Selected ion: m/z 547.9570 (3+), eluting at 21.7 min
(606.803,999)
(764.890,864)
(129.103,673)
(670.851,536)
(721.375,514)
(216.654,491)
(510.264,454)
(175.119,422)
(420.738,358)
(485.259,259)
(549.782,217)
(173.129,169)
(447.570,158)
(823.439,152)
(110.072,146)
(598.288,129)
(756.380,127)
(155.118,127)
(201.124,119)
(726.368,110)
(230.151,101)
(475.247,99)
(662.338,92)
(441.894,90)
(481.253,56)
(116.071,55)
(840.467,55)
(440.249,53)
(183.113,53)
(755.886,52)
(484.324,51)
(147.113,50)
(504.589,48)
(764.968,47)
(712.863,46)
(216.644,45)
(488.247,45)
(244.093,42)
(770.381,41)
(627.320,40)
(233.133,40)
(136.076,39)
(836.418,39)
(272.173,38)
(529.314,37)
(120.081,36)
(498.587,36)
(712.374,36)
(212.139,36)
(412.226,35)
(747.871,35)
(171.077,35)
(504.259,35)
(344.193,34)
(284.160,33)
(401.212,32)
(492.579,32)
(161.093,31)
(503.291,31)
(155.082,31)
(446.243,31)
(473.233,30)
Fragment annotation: 175.119 y1 +R, 401.212 y3 +PE, 488.247 y4 +S, 840.467 y7 +PVR, 420.738 y7²⁺, 485.259 y8²⁺ +E, 549.782 y9²⁺ +E, 606.803 y10²⁺ +N, 670.851 y11²⁺ +K, 447.570 y11³⁺, 721.375 y12²⁺ +T, 481.253 y12³⁺, 764.890 y13²⁺ +S, 510.264 y13³⁺, 201.124 b2 +IS, 627.320 y5-NH3, 823.439 y7-NH3, 412.226 y7-NH3²⁺, 598.288 y10-NH3²⁺, 662.338 y11-NH3²⁺, 712.374 y12-H2O²⁺, 712.863 y12-NH3²⁺, 755.886 y13-H2O²⁺, 756.380 y13-NH3²⁺, 183.113 b2-H2O, 284.160 b3-H2O, 173.129 a2, 212.139 int TK-H2O, 230.151 int TK, 244.093 int NE, 344.193 int TKN, 473.233 int TKNE
Ranking:
  ISTKNEEPVRSPER (prob. 0.99)
Modified residues: none; Elemental formula: C68H116N22O25; Calculated monoisotopic mass: 1640.8482 Da; Backbone bonds with an ion: 10 of 13; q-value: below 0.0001; Protein: SWI/SNF complex subunit SMARCC1 (SMARCC1, Q92922); Residues: 300-313; Taxon: Homo sapiens; Stretches of unproven order: P8-R10, P12-E13

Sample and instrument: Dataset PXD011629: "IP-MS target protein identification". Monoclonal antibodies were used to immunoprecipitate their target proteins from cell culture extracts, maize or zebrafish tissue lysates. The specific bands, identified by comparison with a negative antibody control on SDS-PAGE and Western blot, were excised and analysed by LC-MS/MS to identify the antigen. The sample: material: SDS-PAGE gel band of immunoprecipitate; treatment: immunoprecipitation with monoclonal antibody; extract: antibody pull-down, in-gel digest. Enzyme used for proteolysis: trypsin. Precursor fragmentation: HCD.